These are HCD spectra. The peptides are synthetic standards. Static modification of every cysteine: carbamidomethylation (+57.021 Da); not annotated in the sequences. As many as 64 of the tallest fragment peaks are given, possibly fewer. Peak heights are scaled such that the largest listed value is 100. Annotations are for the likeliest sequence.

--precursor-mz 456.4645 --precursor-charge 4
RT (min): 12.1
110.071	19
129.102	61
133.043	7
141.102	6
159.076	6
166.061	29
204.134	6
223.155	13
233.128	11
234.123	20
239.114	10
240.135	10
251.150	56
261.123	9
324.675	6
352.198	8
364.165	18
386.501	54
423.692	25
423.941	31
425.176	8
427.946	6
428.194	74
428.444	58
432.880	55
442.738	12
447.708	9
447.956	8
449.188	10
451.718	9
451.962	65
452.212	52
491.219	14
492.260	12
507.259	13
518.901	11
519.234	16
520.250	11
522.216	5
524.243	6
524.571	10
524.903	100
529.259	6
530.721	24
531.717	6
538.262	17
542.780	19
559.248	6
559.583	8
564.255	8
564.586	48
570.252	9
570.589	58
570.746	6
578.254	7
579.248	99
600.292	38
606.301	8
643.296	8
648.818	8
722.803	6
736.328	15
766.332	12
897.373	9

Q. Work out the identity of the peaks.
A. 204.134 is y2, 364.165 is y3, 492.260 is y4, 606.301 is y5, 766.332 is y6, 897.373 is y7, 449.188 is y7²⁺, 530.721 is y8²⁺, 579.248 is y9²⁺, 386.501 is y9³⁺, 643.296 is y10²⁺, 736.328 is y12²⁺, 491.219 is y12³⁺, 524.903 is y13³⁺, 570.589 is y14³⁺, 428.194 is y14⁴⁺, 251.150 is b2, 352.198 is b3, 538.262 is b5, 529.259 is b9²⁺, 559.583 is b14³⁺, 129.102 is y1-H2O, 520.250 is b5-H2O, 324.675 is b6-H2O²⁺, 223.155 is a2, 451.962 is parent-H2O⁴⁺, 452.212 is parent-NH3⁴⁺, 159.076 is internal-TG, 233.128 is internal-PY-CO, 239.114 is internal-HT, 261.123 is internal-PY, 425.176 is internal-HTGE, 110.071 is Imm-H, 133.043 is Imm-C(cam), 428.444 is y14⁴⁺ 13C

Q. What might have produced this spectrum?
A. IHTGEKPYMCNKCGK
Match probability: 99%
Not ruled out: nothing close